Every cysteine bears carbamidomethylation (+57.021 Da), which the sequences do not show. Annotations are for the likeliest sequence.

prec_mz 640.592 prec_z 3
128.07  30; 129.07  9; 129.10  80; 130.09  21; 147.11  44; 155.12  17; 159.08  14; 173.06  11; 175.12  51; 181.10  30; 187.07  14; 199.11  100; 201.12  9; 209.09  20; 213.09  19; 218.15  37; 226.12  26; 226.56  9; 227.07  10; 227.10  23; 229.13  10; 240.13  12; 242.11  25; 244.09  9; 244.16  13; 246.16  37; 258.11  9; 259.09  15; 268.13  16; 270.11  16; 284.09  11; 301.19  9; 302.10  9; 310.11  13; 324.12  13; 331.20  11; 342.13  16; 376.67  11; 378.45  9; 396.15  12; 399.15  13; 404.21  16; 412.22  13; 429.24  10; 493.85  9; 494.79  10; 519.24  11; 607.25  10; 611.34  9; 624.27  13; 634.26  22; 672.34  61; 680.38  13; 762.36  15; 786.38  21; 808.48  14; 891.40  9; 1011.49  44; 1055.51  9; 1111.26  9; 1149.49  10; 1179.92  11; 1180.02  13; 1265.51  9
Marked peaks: y1 +K at 147.11, y2 +A at 218.15, y4 +GE at 404.21, y5 +D at 519.24, y6 +D at 634.26, y7 +K at 762.36, y8 +E at 891.40, y10 +EE at 1149.49, b2 +[Delta:H(2)C(2)]-EA at 227.10, b3 +D at 342.13, b4 +G at 399.15, y1-H2O at 129.10, y1-NH3 at 130.09, y2-NH3 at 201.12, b2-H2O at 209.09, b3-H2O at 324.12, a1 at 128.07, a2 at 199.11, ADG internal at 244.09, GEA internal at 258.11, DGE-H2O internal at 284.09, DGE internal at 302.10
Matches: {"[Delta:H(2)C(2)]-EADGEQDEEEKDDGEAK": "85%"}
PTMs: an acetaldehyde adduct on the N-terminus
Calculated mass: 1918.7552 Da
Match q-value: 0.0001
Source protein: Cell division cycle and apoptosis regulator protein 1 (CCAR1, Q8IX12)
Residues: 607-623
Precursor neutral mass: 1918.754 Da
Order taken from the database: E1-A2, E5-D7, G14-E15

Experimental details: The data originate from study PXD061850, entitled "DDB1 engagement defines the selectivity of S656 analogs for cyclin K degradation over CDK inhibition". Species of origin: Homo sapiens. Experimental condition: strain: OCI-AML5; material: cells. Proteins were cut into peptides with trypsin. Note that the data were acquired on Q Exactive HF with HCD fragmentation.